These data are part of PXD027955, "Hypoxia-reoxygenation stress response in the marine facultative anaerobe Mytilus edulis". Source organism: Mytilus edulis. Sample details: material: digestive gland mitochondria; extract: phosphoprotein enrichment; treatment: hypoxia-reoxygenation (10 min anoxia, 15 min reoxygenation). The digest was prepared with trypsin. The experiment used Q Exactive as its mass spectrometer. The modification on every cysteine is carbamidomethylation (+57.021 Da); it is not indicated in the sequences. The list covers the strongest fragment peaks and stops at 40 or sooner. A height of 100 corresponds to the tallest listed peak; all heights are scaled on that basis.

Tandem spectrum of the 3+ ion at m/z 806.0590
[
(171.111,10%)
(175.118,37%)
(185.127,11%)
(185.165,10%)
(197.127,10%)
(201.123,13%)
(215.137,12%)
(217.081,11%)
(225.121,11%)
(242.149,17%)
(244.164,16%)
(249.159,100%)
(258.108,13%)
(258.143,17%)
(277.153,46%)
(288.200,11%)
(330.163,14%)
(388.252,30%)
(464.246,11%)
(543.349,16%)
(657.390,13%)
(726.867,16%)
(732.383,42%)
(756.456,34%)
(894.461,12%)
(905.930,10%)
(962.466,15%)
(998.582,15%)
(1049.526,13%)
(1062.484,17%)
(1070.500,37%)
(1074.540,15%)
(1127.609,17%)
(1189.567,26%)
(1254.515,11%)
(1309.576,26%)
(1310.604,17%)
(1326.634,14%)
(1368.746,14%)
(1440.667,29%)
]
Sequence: YLTDLEQINHDENVSQELQK
Match confidence: highly likely
PTMs: none
Molecular formula: C103H162N28O39
Calculated mass: 2415.1554 Da
Mass error: -0.1 ppm
Intensity explained: 60%
Cleavages seen: 9 of 19
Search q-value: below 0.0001
From protein: Ig-like domain-containing protein (MEDL_68926, A0A8S3VIC8)
Protein positions: 431-450
Peaks accounted for: int. LT-H2O = 197.127, int. LT = 215.137, int. TD = 217.081, int. QI = 242.149, a2 = 249.159, int. EQ = 258.108, y2-NH3 = 258.143, b2 = 277.153, int. LTD = 330.163, y3 = 388.252, y8-H2O^2+ = 464.246, y6 = 732.383, y15^2+ = 905.930, y16^2+ = 962.466, b18-H2O^2+ = 1062.484, y18^2+ = 1070.500, y9 = 1074.540, y10 = 1189.567, y11 = 1326.634, y12 = 1440.667